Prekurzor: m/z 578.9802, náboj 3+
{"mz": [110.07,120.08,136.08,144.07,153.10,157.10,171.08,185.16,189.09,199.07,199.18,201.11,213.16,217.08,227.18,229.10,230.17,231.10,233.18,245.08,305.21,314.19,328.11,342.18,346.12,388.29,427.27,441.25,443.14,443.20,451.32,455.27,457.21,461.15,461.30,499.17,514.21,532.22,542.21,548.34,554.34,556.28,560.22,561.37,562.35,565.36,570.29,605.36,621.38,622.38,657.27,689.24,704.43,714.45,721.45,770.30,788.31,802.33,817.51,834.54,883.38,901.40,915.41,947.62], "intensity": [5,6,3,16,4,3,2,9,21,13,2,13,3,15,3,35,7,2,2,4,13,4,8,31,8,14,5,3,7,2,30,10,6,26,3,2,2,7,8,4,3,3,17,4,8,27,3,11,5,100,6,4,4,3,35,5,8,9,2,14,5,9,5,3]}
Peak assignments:
451.32: y1 +K[TMTpro]
565.36: y2 +N
622.38: y3 +G
721.45: y4 +V
834.54: y5 +L
947.62: y6 +I
217.08: b2 +DT
346.12: b3 +E
461.15: b4 +D
560.22: b5 +V
657.27: b6 +P
788.31: b7 +M
901.40: b8 +I
548.34: y2-17
605.36: y3-17
704.43: y4-17
817.51: y5-17
199.07: b2-18
328.11: b3-18
443.14: b4-18
542.21: b5-18
770.30: b7-18
883.38: b8-18
189.09: a2
532.22: a5
157.10: internal VG
185.16: internal LV-28
199.18: internal IL-28
201.11: internal PM-28
213.16: internal LV
227.18: internal IL
229.10: internal PM
231.10: internal TE
245.08: internal ED
342.18: internal PMI
441.25: internal VPMI
443.20: internal DVPM
455.27: internal PMIL
554.34: internal PMILV
305.21: intact tag
Assignment: DTEDVPMILVGNK[TMTpro]
Assignment confidence: 0.99
Modified residues: a TMTpro tag on K13 | Protein match: Ras-related protein Rap-1A (Rap1a, P62836) | Protein's organism: Rattus norvegicus | Order taken from the database: D1-T2

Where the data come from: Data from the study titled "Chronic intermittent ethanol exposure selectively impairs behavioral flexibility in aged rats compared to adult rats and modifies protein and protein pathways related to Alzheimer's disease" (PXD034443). Species of origin: Rattus norvegicus. The sample: material: hippocampus; time: young adult (8 weeks old at start); tmt mix: ethanol gavage and water gavage rats; fraction: 18. The protease used was trypsin. MS used: Q Exactive HF.